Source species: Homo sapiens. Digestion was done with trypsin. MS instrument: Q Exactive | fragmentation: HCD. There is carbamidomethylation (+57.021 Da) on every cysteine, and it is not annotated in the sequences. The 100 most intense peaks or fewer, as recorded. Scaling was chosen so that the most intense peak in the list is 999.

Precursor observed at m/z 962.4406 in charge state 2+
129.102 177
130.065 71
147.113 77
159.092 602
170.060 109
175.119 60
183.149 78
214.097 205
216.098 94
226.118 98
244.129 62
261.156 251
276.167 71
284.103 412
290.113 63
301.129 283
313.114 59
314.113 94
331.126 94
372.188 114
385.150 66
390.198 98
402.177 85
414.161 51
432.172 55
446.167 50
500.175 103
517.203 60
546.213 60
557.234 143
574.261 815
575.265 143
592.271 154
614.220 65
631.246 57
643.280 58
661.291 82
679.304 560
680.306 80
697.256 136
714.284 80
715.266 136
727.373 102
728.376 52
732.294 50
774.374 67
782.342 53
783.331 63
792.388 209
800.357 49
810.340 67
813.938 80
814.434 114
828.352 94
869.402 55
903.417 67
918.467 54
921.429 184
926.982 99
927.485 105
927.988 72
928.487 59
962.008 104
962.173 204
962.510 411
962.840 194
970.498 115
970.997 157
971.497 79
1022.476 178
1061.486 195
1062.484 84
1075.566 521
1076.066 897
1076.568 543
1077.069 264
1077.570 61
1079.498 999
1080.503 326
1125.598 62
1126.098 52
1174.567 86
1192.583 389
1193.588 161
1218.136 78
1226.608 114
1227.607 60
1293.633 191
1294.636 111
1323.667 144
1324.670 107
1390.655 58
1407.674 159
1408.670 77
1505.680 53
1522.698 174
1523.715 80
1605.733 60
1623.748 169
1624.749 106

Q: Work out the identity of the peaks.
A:
y(9)	1079.498
y(4)-H2O	574.261
W immonium	159.092
y(5)	679.304
b(2)-NH3	284.103
y(10)	1192.583
y(9) 13C	1080.503
b(2)	301.129
y(2)	261.156
y(6)	792.388
y(9)-H2O	1061.486
y(11)	1293.633
y(7)	921.429
y(8)	1022.476
y(1)-H2O	129.102
y(13)	1522.698
y(14)	1623.748
y(10) 13C	1193.588
y(12)	1407.674
y(4)	592.271
y(4)-H2O 13C	575.265
b(6)-NH3	715.266
y(3)-H2O	372.188
y(11) 13C	1294.636
y(14) 13C	1624.749
b(4)-NH3	500.175
y(3)	390.198
b(7)-NH3	828.352
NT internal	216.098
NTD internal	331.126
y(10)-H2O	1174.567
b(3)	402.177
y(9)-H2O 13C	1062.484
y(5)-H2O	661.291
b(6)-H2O	714.284
y(5) 13C	680.306
y(1)	147.113
y(12) 13C	1408.670
y(6)-H2O	774.374
y(7)-H2O	903.417
b(3)-NH3	385.150
b(5)-NH3	614.220
SW(ox) internal	290.113
y(2)-NH3	244.129
b(4)	517.203
y(14)-H2O	1605.733
NTD-H2O internal	313.114
y(12)-NH3	1390.655
b(5)	631.246
y(15)++	869.402
TDNT internal	432.172
y(13)-NH3	1505.680
b(6)	732.294
W(ox)EN internal	446.167

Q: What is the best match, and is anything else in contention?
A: WNTDNTLGTEISW(ox)ENK (90%)

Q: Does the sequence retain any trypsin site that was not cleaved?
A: No missed cleavages.

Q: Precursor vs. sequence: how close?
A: theoretical_mz=962.4396; error=+1.0 ppm.

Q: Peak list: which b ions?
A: b2, b3, b4, b5 and b6.